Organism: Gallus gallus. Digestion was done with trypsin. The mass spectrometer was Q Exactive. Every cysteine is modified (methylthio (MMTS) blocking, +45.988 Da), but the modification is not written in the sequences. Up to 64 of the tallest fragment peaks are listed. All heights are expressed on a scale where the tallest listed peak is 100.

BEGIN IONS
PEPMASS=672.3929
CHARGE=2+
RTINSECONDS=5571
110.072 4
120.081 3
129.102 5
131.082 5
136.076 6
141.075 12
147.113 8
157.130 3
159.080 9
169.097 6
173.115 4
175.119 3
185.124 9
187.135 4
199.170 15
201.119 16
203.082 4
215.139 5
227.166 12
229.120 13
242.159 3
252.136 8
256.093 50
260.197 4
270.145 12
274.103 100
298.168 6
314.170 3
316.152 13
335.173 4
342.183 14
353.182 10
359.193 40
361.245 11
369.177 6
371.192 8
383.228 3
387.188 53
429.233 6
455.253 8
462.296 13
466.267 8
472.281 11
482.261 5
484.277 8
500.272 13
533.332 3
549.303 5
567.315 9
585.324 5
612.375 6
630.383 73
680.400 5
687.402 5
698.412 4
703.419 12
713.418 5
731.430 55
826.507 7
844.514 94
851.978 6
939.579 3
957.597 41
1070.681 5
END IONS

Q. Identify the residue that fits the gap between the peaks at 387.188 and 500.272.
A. Gap 113.084: leucine or isoleucine (L/I), residue mass 113.084.

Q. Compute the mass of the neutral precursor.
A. M = (m/z − 1.00728) × 2 = 1342.771 Da.

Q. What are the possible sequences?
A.
#1 ASDLIITPATTLK (confidence 99%)

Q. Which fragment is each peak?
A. 129.102 is y1-H2O, 131.082 is a2, 147.113 is y1, 169.097 is internal PA, 215.139 is internal IT, 229.120 is internal DL, 252.136 is internal TPA-H2O, 256.093 is b3-H2O, 260.197 is y2, 270.145 is internal TPA, 274.103 is b3, 316.152 is internal SDL, 359.193 is a4, 361.245 is y3, 369.177 is b4-H2O, 371.192 is internal TPAT, 383.228 is internal ITPA, 387.188 is b4, 429.233 is internal SDLI, 462.296 is y4, 482.261 is b5-H2O, 484.277 is internal PATTL, 500.272 is b5, 533.332 is y5, 612.375 is y6-H2O, 630.383 is y6, 713.418 is y7-H2O, 731.430 is y7, 826.507 is y8-H2O, 844.514 is y8, 957.597 is y9, 1070.681 is y10